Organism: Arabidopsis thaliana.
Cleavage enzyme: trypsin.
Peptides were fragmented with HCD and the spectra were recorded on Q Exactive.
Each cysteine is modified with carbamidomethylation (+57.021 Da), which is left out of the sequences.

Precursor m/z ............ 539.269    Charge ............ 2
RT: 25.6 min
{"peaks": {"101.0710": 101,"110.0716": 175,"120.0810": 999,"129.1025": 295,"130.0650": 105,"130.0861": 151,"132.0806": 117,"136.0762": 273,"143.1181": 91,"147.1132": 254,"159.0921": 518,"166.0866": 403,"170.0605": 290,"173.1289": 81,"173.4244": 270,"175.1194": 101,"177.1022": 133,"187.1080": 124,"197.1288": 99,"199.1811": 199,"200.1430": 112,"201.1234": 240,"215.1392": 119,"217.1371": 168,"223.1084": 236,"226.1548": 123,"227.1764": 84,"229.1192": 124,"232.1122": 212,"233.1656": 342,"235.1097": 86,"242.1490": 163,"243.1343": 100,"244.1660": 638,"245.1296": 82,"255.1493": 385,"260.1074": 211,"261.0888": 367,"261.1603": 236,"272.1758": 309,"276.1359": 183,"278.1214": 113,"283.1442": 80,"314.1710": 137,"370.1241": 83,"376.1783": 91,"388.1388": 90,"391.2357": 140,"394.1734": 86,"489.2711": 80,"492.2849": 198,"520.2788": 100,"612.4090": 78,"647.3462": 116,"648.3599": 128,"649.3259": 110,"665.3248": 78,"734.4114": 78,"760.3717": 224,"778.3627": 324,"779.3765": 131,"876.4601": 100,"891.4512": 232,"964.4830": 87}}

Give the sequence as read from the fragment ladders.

Given a precursor m/z of 539.269 and a charge of 2+, the neutral mass equals 1076.523 Da.

y ladder as read from the C-terminus, with water plus a proton (19.018) as the base:
y1 147.1132: +128.0954 = K
y2 244.1660: +97.0528 = P
y3 391.2357: +147.0697 = F
y4 520.2788: +129.0431 = E
y5 649.3259: +129.0471 = E
y6 778.3627: +129.0368 = E
y7 891.4512: +113.0885 = L/I
Intact peptide (MH+) less the final y ion: 186.08 = W

Record: peptide WLEEEFPK, matched; mass 1076.518 Da, calculated. Telling L from I takes more than these masses.

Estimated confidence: 0.99
Fragment assignments:
ion	m/z
y1 +K	147.1132
y2 +P	244.1660
y3 +F	391.2357
y4 +E	520.2788
y5 +E	649.3259
y6 +E	778.3627
y7 +L	891.4512
y1-H2O	129.1025
y1-NH3	130.0861
y2-H2O	226.1548
a2	272.1758
internal-EEE-H2O	370.1241
internal-EEE	388.1388
Imm-F	120.0810
Imm-W	159.0921